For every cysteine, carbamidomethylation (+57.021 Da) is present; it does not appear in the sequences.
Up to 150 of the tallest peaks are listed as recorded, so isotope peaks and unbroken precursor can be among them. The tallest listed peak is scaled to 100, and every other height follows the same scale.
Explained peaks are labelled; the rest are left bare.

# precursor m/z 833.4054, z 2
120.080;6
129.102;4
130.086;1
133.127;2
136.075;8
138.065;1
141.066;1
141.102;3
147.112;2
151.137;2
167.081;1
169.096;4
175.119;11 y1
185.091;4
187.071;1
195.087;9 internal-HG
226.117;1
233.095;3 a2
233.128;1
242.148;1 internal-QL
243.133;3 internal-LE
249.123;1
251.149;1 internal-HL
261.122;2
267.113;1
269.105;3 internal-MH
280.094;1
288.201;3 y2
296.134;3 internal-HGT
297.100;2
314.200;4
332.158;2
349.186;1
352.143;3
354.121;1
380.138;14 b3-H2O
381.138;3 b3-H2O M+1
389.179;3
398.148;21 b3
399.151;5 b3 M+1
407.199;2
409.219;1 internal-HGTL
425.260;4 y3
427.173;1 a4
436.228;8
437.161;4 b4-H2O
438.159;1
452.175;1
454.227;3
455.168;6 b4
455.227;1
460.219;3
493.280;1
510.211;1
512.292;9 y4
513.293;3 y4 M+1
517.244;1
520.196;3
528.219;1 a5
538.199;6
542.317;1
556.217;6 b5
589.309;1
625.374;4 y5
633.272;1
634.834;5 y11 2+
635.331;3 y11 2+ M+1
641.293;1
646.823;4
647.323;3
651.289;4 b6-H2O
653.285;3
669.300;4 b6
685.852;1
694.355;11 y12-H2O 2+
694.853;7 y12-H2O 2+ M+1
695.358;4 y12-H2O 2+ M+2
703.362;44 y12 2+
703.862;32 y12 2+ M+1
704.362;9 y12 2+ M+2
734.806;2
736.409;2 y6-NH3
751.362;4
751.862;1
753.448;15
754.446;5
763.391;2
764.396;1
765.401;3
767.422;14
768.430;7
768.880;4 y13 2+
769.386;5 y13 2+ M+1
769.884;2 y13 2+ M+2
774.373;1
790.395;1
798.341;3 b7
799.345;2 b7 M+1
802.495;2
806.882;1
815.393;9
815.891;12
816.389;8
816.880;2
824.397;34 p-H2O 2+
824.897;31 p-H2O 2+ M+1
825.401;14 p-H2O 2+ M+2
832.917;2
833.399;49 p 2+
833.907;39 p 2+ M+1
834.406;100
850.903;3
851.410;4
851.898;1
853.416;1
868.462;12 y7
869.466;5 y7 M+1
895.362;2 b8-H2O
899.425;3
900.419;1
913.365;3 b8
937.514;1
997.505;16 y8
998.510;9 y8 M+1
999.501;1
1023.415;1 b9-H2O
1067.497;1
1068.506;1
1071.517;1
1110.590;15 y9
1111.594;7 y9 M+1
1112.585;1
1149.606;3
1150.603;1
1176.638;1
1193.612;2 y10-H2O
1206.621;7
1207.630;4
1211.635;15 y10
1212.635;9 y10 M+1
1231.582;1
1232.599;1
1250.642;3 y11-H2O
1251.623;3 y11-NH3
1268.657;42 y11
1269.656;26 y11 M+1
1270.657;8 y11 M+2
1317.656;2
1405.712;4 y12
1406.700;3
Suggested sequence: EMHGTLEDQLSHLR 99%
Theoretical neutral mass: 1664.7941 Da; Precursor error: +1.3 ppm; Cleavages seen: 13 of 13; From protein: Alpha-actinin-1 (ACTN1, P12814); Position in protein: 659-672; Species: Homo sapiens; Stretches of unproven order: none

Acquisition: Sampled organism(s): Homo sapiens. Conditions of this sample: strain: HCA2-hTert; material: primary fibroblasts; genotype: ATG5 knockout; treatment: heavy SILAC labeling (13C6 Arg, 13C6 Lys); time: 4 days of labeling; medium: SILAC MEM with 15% dialyzed FBS; setting: confluent quiescent culture; fraction: 3. Dissociation method: HCD.